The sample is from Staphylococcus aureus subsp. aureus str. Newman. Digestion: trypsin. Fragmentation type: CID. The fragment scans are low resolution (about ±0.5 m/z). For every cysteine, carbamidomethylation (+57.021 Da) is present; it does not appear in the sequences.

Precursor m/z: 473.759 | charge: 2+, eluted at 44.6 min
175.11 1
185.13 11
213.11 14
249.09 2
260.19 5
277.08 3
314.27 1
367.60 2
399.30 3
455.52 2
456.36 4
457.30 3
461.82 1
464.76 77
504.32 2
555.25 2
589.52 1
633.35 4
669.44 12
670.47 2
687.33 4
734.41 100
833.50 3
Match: IVTEEDLK
Chance of being right: 99%
Not ruled out: none found
Molecular formula: C41H71N9O16 | Calculated mass: 945.5019 Da | Intensity explained: 91% | Protein match: Uncharacterized protein (NWMN_1645, A0A0H3K8U0) | Organism: Staphylococcus aureus
Peaks accounted for:
175.11 1 unassigned
185.13 11 a2
213.11 14 b2
249.09 2 unassigned
260.19 5 y2
277.08 3 unassigned
314.27 1 b3
367.60 2 y6++
399.30 3 unassigned
455.52 2 unassigned
456.36 4 unassigned
457.30 3 unassigned
461.82 1 unassigned
464.76 77 p-H2O++
504.32 2 y4
555.25 2 unassigned
589.52 1 unassigned
633.35 4 y5
669.44 12 b6-H2O
670.47 2 b6-H2O M+1
687.33 4 b6
734.41 100 y6
833.50 3 y7